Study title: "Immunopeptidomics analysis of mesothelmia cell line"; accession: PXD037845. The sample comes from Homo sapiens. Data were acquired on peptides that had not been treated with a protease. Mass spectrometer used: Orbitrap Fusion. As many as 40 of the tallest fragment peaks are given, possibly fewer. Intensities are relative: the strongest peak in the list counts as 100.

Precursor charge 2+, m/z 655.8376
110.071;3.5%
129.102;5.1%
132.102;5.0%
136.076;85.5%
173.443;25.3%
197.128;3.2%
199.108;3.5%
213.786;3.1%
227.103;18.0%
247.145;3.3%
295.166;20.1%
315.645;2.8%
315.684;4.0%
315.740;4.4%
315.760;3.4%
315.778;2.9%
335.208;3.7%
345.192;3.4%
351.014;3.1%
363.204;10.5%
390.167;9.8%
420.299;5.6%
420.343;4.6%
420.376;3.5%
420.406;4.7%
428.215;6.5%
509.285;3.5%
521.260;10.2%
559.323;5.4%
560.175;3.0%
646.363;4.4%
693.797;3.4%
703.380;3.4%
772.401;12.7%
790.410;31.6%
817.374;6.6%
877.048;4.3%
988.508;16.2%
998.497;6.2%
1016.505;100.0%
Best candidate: KAYPVSGSPEYL, firm
Chemical formula: C61H91N13O19
Matched intensity: 78%
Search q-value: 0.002
From protein: PHD finger protein 3 (PHF3, Q92576)
Protein's organism: Homo sapiens
Precursor neutral mass: 1309.661 Da
Order taken from the database: K1-Y3, P4-V5, P9-E10
Fragment matches:
| m/z | ion |
|---|---|
| 132.102 | y1 |
| 295.166 | y2 |
| 521.260 | y4 |
| 363.204 | b3 |
| 559.323 | b5 |
| 646.363 | b6 |
| 703.380 | b7 |
| 790.410 | b8 |
| 1016.505 | b10 |
| 345.192 | b3-18 |
| 772.401 | b8-18 |
| 998.497 | b10-18 |
| 335.208 | a3 |
| 988.508 | a10 |
| 197.128 | internal PV |
| 199.108 | internal PE-28 |
| 227.103 | internal PE |
| 390.167 | internal PEY |
| 428.215 | internal PVSGS |
| 136.076 | Imm-Y |